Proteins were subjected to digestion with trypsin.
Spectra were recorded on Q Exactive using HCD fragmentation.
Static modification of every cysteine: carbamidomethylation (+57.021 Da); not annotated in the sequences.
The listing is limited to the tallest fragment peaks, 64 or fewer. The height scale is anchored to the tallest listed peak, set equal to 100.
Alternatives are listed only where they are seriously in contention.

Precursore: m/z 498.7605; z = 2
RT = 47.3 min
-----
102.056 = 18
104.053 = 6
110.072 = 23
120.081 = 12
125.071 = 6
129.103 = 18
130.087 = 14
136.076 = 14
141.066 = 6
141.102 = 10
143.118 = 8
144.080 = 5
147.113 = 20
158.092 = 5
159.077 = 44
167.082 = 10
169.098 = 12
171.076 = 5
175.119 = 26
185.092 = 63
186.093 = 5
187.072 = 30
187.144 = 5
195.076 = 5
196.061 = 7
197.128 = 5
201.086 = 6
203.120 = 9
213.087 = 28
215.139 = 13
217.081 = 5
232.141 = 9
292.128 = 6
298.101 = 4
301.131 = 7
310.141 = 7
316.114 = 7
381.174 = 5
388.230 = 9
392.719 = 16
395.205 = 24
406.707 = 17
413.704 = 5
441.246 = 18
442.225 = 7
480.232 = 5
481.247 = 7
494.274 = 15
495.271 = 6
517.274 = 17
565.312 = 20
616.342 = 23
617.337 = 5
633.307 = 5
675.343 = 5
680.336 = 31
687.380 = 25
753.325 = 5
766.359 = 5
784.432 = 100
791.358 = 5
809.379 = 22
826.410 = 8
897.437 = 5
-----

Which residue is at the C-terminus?
R, that is, arginine.

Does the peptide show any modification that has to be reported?
No reportable modification.

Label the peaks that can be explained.
102.06 is Imm-E | 141.10 is internal-PA-CO | 158.09 is y1-NH3 | 169.10 is internal-PA | 175.12 is y1 | 185.09 is a2 | 195.08 is b2-H2O | 201.09 is internal-EA | 213.09 is b2 | 292.13 is b3-H2O | 310.14 is b3 | 381.17 is b4 | 388.23 is y4 | 392.72 is y8²⁺ | 441.25 is y9²⁺ | 517.27 is y5 | 616.34 is y6 | 687.38 is y7 | 784.43 is y8

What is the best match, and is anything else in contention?
1. DPPAVEAAAR 0.99

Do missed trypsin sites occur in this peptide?
Count: 0.

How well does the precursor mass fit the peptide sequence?
Calculated m/z 498.7591 implies an error of +2.8 ppm.

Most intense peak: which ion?
m/z 784.432, ion y8, the last 8 residues (PAVEAAAR), charge 1+.